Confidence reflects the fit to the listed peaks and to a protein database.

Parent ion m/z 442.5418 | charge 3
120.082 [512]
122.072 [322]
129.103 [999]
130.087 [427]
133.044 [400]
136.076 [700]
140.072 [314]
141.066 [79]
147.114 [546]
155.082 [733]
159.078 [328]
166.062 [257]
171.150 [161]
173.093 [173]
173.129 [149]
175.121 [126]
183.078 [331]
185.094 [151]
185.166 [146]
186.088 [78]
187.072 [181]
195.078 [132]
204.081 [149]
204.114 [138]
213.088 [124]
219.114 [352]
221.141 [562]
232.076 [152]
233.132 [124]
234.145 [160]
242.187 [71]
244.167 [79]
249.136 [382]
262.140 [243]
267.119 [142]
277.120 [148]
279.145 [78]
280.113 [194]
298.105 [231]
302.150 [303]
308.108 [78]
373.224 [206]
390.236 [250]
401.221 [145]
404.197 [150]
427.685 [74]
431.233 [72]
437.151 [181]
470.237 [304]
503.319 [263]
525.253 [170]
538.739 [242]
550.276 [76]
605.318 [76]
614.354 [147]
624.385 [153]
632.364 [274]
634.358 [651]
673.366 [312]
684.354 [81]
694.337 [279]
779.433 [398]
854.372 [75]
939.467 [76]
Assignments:
147.114	y1
262.140	y2
390.236	y3
503.319	y4
632.364	y5
779.433	y6
939.467	y7
470.237	y7²⁺
129.103	y1-H2O
130.087	y1-NH3
614.354	y5-H2O
183.078	b2-H2O
298.105	b3-H2O
173.093	a2
437.151	internal C(+57.02)FE
120.082	immonium F
133.044	immonium C(cam)
Assignment: EADAC(+57.02)FEIKDK
Confidence: very high, 99%
Modified residues: carbamidomethylation on C5
Molecular formula: C56H88N14O21S
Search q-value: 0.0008

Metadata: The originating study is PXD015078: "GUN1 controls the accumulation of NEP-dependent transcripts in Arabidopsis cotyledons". The sample under study is from Arabidopsis thaliana. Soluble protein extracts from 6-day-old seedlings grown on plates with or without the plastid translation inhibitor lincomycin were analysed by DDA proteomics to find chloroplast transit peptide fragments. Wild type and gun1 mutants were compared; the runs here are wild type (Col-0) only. Sample conditions: strain: Col-0; genotype: wild type; material: seedlings (cotyledons); treatment: none (no lincomycin); time: 6 days after sowing; extract: soluble protein fraction. Proteolytic enzyme: trypsin. The experiment used Q Exactive as its mass spectrometer.